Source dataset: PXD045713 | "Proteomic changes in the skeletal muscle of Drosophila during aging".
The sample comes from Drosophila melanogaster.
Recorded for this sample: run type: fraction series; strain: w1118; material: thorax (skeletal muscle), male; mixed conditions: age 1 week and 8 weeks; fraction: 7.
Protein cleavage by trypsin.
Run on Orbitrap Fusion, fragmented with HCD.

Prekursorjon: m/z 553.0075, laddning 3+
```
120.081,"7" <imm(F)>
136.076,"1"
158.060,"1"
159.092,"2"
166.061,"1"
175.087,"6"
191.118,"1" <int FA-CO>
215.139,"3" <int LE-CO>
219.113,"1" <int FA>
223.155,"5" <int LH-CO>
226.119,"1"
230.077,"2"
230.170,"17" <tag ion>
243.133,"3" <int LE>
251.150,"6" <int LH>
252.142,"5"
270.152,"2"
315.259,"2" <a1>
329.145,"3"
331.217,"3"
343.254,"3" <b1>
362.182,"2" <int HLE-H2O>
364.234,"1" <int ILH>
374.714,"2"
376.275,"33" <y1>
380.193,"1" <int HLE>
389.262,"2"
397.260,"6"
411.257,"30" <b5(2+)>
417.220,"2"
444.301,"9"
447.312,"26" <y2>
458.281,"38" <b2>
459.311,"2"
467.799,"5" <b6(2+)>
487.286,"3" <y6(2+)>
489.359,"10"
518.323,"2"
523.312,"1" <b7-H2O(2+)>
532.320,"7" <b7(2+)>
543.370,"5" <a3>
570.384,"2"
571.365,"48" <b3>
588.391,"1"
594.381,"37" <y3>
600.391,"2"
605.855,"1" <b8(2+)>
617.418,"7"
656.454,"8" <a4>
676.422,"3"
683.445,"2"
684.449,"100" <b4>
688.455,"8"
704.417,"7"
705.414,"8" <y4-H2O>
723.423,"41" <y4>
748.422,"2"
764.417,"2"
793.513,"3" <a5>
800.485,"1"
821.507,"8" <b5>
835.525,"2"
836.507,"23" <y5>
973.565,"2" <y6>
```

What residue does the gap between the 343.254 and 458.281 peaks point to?
Subtraction gives 115.027, which matches the residue mass of aspartate (D) (115.027).

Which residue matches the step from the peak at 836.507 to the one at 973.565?
The interval measures 137.058 and matches histidine (H), residue mass 137.059.

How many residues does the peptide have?
Its length is 10 residues.

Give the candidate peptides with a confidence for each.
{"[+229.1629]-IDILHLEFAK[+229.1629]": "99%"}

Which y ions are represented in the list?
y1, y2, y3, y4, y5 and y6.

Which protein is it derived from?
Alpha-actinin, sarcomeric (Actn, P18091), residues 539 to 548.